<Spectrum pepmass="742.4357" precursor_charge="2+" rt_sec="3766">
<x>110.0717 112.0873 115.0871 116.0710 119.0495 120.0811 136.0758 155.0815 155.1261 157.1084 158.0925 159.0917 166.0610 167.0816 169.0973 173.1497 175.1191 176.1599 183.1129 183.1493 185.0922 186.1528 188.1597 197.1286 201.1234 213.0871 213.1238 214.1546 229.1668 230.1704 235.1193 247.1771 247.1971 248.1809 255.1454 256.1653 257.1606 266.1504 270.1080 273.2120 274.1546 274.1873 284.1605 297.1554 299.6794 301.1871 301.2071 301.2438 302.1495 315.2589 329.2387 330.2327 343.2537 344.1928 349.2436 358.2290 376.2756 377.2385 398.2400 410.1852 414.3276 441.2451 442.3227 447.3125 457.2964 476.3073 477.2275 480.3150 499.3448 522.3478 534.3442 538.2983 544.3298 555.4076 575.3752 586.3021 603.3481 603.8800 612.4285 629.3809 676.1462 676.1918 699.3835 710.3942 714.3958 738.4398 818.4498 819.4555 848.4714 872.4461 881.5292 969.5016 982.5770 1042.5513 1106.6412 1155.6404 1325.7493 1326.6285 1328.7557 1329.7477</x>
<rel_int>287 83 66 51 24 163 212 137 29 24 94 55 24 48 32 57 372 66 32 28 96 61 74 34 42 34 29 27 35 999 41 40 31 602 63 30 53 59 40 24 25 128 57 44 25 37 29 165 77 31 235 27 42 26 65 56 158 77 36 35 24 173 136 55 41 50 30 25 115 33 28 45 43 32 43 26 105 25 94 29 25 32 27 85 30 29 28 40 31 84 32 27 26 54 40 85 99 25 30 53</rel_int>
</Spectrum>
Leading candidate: (tmt)-VIGLPGDTVEVR - 99%
PTMs: a TMT 6/10/11-plex tag on the N-terminus
Elemental formula: C63[13C]4H115N16[15N]O20
Protein: Signal peptidase I (Synpcc7942_0487, Q31R00)
Observed mass: 1482.857 Da
Order not shown by the fragments: P5-D7, V9-E10
Labelled peaks: 175.1191 = y1; 274.1873 = y2; 603.3481 = y5; 872.4461 = y8; 1042.5513 = y10; 1155.6404 = y11; 329.2387 = b1; 442.3227 = b2; 499.3448 = b3; 612.4285 = b4; 881.5292 = b7; 982.5770 = b8; 157.1084 = y1-H2O; 158.0925 = y1-NH3; 257.1606 = y2-NH3; 301.2438 = a1; 414.3276 = a2; 270.1080 = int(PGD); 112.0873 = immonium R-NH3; 230.1704 = cleaved tag

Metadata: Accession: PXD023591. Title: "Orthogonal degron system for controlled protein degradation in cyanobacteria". The sample derives from Synechococcus elongatus PCC 7942 = FACHB-805. The sample: strain: PCC 7942; method: TMT labelling, nanoLC-MS/MS Q Exactive HF-X, HCD DDA; mixed conditions: uninduced, 2 h induced, 4 h induced degron system (3 replicates each). Protease: trypsin.